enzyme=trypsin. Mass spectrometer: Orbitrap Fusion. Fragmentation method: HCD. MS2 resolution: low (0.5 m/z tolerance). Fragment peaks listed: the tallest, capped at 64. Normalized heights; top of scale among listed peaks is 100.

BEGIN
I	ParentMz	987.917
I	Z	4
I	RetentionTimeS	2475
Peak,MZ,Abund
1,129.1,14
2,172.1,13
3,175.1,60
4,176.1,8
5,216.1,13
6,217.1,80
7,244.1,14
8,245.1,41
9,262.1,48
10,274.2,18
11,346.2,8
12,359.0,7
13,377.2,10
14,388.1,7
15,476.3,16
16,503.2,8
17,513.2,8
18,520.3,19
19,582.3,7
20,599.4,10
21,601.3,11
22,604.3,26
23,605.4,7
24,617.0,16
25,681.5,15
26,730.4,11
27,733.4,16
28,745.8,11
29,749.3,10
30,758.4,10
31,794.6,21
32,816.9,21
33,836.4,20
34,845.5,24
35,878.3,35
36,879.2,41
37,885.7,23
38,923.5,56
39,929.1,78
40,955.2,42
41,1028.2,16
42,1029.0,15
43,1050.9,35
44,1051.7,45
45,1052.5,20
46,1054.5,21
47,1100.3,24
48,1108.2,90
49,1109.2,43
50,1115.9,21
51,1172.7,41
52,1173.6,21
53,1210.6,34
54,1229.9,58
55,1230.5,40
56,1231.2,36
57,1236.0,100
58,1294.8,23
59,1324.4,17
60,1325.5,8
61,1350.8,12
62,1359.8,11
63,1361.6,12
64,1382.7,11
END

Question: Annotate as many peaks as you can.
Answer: y1 175.1, y2 262.1, y3 377.2, y4 476.3, y6 733.4, y7 836.4, y8 923.5, y9 1054.5, y16++ 885.7, y17++ 929.1, y19++ 1050.9, y20++ 1108.2, y21++ 1172.7, y23++ 1294.8, b2 245.1, b3 346.2, b7 845.5, b10++ 617.0, b11 1361.6, b11++ 681.5, y2-H2O 244.1, a2 217.1, y5 or b5 604.3, y29+++ or b29+++ 1115.9, y22++ or b32+++ 1229.9

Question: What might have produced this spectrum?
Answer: MLTEEKIEEEEEDENEDSGVRTSSQMSCEQVDSR
Confidence: 0.99
Competing matches: n/a

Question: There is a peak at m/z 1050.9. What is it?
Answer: m/z 1050.9, ion y19++, the last 19 residues (EDSGVRTSSQMSCEQVDSR), charge 2+.

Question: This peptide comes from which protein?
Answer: Sickle tail protein (Skt, A2AQ25), residues 1479 to 1512 (shared; other genes: 1).

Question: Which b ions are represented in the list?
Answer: b2, b3, b7, b10 and b11.